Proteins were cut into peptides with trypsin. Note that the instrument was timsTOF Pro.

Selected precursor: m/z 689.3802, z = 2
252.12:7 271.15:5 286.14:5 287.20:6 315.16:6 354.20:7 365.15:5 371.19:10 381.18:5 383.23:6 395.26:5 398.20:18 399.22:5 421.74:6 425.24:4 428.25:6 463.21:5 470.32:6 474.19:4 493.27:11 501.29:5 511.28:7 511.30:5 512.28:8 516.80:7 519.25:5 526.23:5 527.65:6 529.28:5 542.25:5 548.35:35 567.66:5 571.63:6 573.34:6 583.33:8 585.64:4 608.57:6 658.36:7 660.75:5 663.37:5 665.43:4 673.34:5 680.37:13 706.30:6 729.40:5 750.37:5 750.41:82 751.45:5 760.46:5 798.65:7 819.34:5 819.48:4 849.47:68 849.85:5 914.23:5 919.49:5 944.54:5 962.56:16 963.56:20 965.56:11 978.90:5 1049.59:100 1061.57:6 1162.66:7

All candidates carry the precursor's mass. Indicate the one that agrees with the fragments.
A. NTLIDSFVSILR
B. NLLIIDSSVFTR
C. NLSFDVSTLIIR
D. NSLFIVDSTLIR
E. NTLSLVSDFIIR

Best fit: E

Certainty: 0.99
Peak assignments: {"y4+": 548.35, "y5+ +D": 663.37, "y6+ +S": 750.41, "y7+ +V": 849.47, "y7++": 425.24, "y8+ +L": 962.56, "y9+ +S": 1049.59, "y10+ +L": 1162.66, "y8-H2O+": 944.54, "b4-H2O+": 398.20, "b5-H2O+": 511.28, "parent-H2O++": 680.37, "int(SDFI)": 463.21}